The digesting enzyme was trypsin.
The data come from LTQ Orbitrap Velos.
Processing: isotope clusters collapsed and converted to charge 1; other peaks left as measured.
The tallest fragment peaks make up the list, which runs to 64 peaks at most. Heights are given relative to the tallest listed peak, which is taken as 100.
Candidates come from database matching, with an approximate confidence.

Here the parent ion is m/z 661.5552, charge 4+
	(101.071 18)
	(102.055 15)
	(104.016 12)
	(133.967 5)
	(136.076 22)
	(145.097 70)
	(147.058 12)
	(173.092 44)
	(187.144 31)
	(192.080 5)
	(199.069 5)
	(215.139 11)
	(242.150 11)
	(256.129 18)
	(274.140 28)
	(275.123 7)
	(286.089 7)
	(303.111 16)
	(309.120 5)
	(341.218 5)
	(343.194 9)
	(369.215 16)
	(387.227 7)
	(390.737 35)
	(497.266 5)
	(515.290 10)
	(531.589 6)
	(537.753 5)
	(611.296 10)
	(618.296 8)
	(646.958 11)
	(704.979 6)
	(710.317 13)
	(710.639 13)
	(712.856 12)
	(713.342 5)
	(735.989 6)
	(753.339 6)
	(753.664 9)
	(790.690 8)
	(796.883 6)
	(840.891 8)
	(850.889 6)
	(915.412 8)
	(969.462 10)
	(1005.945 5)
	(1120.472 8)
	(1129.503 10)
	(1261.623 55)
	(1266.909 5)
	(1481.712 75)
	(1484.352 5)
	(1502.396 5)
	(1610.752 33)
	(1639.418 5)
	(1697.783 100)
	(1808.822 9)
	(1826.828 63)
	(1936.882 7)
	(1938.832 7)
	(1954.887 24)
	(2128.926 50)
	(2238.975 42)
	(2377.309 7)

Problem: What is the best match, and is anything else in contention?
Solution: TATLQC(pam)QESEGYPRPHYSWYR
Match probability: 99%

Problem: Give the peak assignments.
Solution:
mz,ion
101.07,Imm-Q
102.06,Imm-E
136.08,Imm-Y
145.10,a2
173.09,b2
187.14,internal TL-CO
215.14,internal TL
242.15,internal LQ
256.13,b3-H2O
274.14,b3
303.11,internal QC(pam)
369.22,b4-H2O
387.23,b4
497.27,b5-H2O
515.29,b5
611.30,y4
710.32,y16^3
712.86,y10^2
790.69,y18^3
796.88,y12-H2O^2
840.89,y13-NH3^2
1261.62,y9
1481.71,y11
1610.75,y12
1697.78,y13
1808.82,y14-H2O
1826.83,y14
1936.88,y15-H2O
1954.89,y15
2128.93,y16
2238.98,y17-H2O

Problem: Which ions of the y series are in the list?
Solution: y4, y9, y10, y11, y12, y13, y14, y15, y16 and y18.